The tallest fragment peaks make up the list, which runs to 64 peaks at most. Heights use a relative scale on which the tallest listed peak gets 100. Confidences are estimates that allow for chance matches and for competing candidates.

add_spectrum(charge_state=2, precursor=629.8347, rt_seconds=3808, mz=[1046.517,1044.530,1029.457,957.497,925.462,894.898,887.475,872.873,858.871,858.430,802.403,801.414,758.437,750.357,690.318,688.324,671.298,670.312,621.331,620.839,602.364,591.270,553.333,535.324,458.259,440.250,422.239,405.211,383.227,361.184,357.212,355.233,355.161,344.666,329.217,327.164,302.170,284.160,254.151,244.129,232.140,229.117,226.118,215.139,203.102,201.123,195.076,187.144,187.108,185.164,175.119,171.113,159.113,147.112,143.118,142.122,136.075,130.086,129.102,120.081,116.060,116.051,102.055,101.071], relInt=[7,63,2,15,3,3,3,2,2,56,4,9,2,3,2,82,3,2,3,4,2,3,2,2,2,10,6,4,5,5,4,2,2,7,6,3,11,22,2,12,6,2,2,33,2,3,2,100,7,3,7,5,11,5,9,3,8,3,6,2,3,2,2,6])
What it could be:
1. TISVGLPTEEGR [99%]
PTMs: none
Formula: C53H91N15O20
Theoretical neutral mass: 1257.6565 Da
Precursor mass error: -1.3 ppm
Matched intensity: 81%
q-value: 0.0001
Protein: AAA+ ATPase domain-containing protein (AXG93_1783s1130, A0A176VC03)
Residues: 529-540
Protein's organism: Marchantia polymorpha
Observed mass: 1257.655 Da
Labelled peaks:
102.055: Imm-E
143.118: internal GL-CO
159.113: internal SV-CO
171.113: internal GL
175.119: y1
187.108: internal SV
187.144: a2
201.123: internal IS
215.139: b2
226.118: internal SVG-H2O
232.140: y2
244.129: internal SVG
284.160: b3-H2O
302.170: b3
344.666: y6²⁺
357.212: internal ISVG
361.184: y3
383.227: b4-H2O
440.250: b5-H2O
458.259: b5
553.333: b6-H2O
591.270: y5
670.312: y6-H2O
671.298: y6-NH3
688.324: y6
801.414: y7
858.430: y8
957.497: y9
1044.530: y10

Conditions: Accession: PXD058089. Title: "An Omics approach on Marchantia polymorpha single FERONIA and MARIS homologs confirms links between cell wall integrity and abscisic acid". Species sampled: Marchantia polymorpha. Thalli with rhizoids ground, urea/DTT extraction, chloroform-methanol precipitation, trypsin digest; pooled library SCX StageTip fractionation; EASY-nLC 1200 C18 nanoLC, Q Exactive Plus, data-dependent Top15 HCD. Conditions of this sample: run type: fraction series; material: thallus with rhizoids; pooled conditions: Tak-1, Tak-2, Mpfer-1, Mpmri-1; extract: strong cation exchange fractionation; fraction: SCX fraction 5. Protease for the digest: trypsin. Instrument: Q Exactive Plus, HCD.